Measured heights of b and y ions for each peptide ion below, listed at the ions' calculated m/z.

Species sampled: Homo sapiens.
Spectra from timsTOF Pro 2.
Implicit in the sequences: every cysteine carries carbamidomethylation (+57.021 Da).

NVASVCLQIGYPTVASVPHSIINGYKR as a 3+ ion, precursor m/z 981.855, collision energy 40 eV
285.156 / 25 b3; 372.188 / 45 b4; 523.299 / 11 y4; 592.830 / 28 y10^2; 631.287 / 81 b6; 744.371 / 11 b7; 821.457 / 52 y15^2; 869.984 / 60 y16^2
872.429 / 52 b8; 950.542 / 12 y8; 951.515 / 56 y17^2; 980.026 / 43 y18^2; 985.514 / 25 b9; 1036.568 / 38 y19^2; 1100.597 / 70 y20^2; 1157.139 / 61 y21^2
1184.653 / 48 y10; 1205.598 / 55 b11; 1237.155 / 12 y22^2; 1239.644 / 51 b24^2; 1286.689 / 93 y23^2; 1330.205 / 30 y24^2; 1365.723 / 100 y25^2

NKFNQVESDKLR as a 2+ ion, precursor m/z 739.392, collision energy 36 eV
243.145 / 36 b2; 288.203 / 49 y2; 390.214 / 51 b3; 416.298 / 94 y3; 504.257 / 43 b4; 531.325 / 11 y4; 618.357 / 68 y5; 632.315 / 25 b5
731.383 / 100 b6; 747.400 / 25 y6; 846.468 / 70 y7; 860.426 / 30 b7; 947.458 / 47 b8; 974.527 / 67 y8; 1062.485 / 53 b9; 1088.569 / 86 y9
1235.638 / 78 y10; 1303.664 / 11 b11

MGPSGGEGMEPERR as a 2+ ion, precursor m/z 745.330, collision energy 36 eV
331.220 / 100 y2; 460.263 / 9 y3; 487.197 / 27 b6; 557.315 / 39 y4; 616.240 / 16 b7; 686.358 / 24 y5; 933.344 / 32 b10; 1159.439 / 20 b12
1315.541 / 31 b13

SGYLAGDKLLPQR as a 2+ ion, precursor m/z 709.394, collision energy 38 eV
303.178 / 14 y2; 308.124 / 100 b3; 400.230 / 84 y3; 421.208 / 33 b4; 492.245 / 24 b5; 513.314 / 46 y4; 549.267 / 3 b6; 626.398 / 54 y5
664.294 / 12 b7; 754.493 / 47 y6; 792.389 / 11 b8; 869.520 / 20 y7; 905.473 / 19 b9; 926.542 / 65 y8; 997.579 / 69 y9; 1018.557 / 23 b10
1110.663 / 19 y10; 1115.609 / 6 b11; 1243.668 / 15 b12; 1273.726 / 3 y11

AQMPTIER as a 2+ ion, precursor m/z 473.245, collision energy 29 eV
304.162 / 19 y2; 331.143 / 15 b3; 417.246 / 26 y3; 518.293 / 24 y4; 615.346 / 100 y5; 746.387 / 26 y6

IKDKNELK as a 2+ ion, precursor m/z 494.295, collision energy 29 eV
260.197 / 90 y2; 357.213 / 21 b3; 389.239 / 79 y3; 631.377 / 100 y5; 728.394 / 60 b6; 746.404 / 56 y6; 841.478 / 74 b7; 874.499 / 38 y7

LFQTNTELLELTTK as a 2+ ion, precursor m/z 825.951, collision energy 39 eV
248.160 / 42 y2; 261.160 / 68 b2; 349.208 / 66 y3; 389.218 / 30 b3; 462.292 / 70 y4; 490.266 / 48 b4; 591.335 / 100 y5; 604.309 / 38 b5
704.419 / 59 y6; 705.357 / 28 b6; 817.503 / 10 y7; 946.546 / 31 y8; 947.483 / 25 b8; 1047.593 / 41 y9; 1060.567 / 42 b9; 1161.636 / 40 y10
1262.684 / 79 y11; 1390.742 / 42 y12; 1537.811 / 44 y13

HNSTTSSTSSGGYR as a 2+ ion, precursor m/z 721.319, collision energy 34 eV
440.189 / 18 b4; 539.257 / 78 y5; 628.269 / 100 b6; 1002.449 / 49 y10; 1103.496 / 58 y11; 1190.528 / 40 y12

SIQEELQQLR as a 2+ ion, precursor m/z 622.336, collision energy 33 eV
201.123 / 13 b2; 288.203 / 10 y2; 329.182 / 48 b3; 416.262 / 66 y3; 458.225 / 5 b4; 544.320 / 100 y4; 587.267 / 15 b5; 657.404 / 96 y5
786.447 / 42 y6; 915.489 / 67 y7; 1043.548 / 57 y8; 1069.552 / 10 b9

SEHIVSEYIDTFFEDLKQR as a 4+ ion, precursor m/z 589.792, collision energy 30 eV
217.082 / 45 b2; 330.195 / 42 y5^2; 354.141 / 90 b3; 431.272 / 33 y3; 467.225 / 61 b4; 468.251 / 60 y7^2; 541.785 / 22 y8^2; 544.357 / 25 y4
566.293 / 50 b5; 592.309 / 23 y9^2; 649.822 / 100 y10^2; 653.325 / 11 b6; 659.383 / 30 y5; 706.364 / 25 y11^2; 782.368 / 8 b7; 788.426 / 47 y6
935.495 / 19 y7; 945.431 / 28 b8; 1082.563 / 23 y8

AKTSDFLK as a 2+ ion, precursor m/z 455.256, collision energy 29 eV
260.197 / 47 y2; 301.187 / 36 b3; 407.265 / 48 y3; 522.292 / 35 y4; 609.324 / 38 y5; 650.314 / 50 b6; 710.372 / 100 y6

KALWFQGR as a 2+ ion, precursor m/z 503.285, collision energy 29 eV
200.139 / 43 b2; 313.223 / 23 b3; 360.199 / 61 y3; 507.267 / 48 y4; 693.347 / 100 y5; 806.431 / 48 y6; 877.468 / 66 y7

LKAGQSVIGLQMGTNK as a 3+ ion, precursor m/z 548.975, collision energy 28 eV
242.186 / 14 b2; 261.156 / 32 y2; 339.666 / 31 y6^2; 342.706 / 29 b7^2; 362.203 / 7 y3; 396.208 / 14 y7^2; 419.225 / 57 y4; 481.260 / 28 y9^2
498.303 / 45 b5; 550.265 / 100 y5; 574.311 / 7 y11^2; 585.336 / 74 b6; 638.340 / 29 y12^2; 678.324 / 80 y6; 684.404 / 80 b7; 791.408 / 38 y7
797.488 / 24 b8; 848.429 / 80 y8; 854.509 / 41 b9; 961.514 / 57 y9; 967.594 / 14 b10; 1060.582 / 15 y10; 1095.652 / 27 b11; 1147.614 / 7 y11

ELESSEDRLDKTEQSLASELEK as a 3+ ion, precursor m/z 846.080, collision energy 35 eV
459.209 / 98 b4; 502.767 / 46 y9^2; 676.351 / 24 y6; 766.857 / 100 b13^2; 873.965 / 54 y15^2; 1004.526 / 85 y9; 1147.553 / 94 y20^2